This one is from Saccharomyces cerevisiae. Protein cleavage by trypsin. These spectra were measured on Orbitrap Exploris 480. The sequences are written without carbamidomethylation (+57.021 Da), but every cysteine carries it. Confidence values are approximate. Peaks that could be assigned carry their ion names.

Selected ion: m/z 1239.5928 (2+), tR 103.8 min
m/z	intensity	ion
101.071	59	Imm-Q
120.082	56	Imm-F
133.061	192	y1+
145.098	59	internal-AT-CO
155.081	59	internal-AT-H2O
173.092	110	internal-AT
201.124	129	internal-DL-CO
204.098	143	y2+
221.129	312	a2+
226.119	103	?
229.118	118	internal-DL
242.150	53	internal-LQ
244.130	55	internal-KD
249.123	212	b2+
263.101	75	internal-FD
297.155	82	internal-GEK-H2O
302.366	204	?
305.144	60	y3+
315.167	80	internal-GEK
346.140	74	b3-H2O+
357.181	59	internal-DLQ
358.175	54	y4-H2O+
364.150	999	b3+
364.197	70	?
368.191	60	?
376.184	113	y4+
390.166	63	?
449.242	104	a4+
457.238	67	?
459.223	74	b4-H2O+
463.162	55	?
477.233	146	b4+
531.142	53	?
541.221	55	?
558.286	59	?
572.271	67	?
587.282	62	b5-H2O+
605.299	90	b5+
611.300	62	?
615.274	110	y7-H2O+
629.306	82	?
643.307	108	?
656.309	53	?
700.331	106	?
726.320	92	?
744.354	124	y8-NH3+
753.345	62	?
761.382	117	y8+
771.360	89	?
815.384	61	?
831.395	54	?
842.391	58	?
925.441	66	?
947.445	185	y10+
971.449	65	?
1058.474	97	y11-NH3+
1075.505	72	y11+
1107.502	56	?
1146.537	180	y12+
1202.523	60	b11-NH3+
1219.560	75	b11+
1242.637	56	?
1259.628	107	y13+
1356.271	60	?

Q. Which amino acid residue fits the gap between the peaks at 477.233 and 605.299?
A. Gap of 128.066 observed, consistent with residue mass 128.059 for glutamine (Q).

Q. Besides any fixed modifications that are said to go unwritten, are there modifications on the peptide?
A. No, none.

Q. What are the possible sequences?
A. TFDLQSDANNILAQGEKDAAATAN, 0.99